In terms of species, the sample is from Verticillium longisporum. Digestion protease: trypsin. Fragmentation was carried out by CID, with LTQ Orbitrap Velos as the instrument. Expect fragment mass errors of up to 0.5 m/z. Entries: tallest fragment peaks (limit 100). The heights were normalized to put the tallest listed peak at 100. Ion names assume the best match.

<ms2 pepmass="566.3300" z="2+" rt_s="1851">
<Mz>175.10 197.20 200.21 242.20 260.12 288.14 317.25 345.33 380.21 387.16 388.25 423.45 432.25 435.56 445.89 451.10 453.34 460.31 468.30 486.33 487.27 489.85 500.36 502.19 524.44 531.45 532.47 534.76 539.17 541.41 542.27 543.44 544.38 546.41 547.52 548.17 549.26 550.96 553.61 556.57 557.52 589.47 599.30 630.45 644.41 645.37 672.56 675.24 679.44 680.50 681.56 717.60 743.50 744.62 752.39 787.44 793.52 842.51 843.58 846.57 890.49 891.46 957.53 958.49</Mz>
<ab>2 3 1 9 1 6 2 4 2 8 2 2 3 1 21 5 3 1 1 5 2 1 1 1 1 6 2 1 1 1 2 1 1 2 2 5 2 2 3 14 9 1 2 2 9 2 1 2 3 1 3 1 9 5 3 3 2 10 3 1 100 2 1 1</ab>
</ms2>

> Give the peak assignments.
288.14 is y2 +LR, 345.33 is y3 +G, 793.52 is y7, 890.49 is y8 +P, 445.89 is y8^2, 242.20 is b2 +LK, 787.44 is b7, 644.41 is a6, 891.46 is y8 isotope

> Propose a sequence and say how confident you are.
* LKPYGIDGLR [high]

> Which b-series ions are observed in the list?
b2 and b7.

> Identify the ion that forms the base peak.
m/z 890.49, ion y8, the last 8 residues (PYGIDGLR), charge 1+.

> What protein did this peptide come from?
Glucose-methanol-choline oxidoreductase N-terminal domain-containing protein (BN1708_002586, A0A0G4KUX6), residues 532 to 541; it is shared, with other genes numbering 3.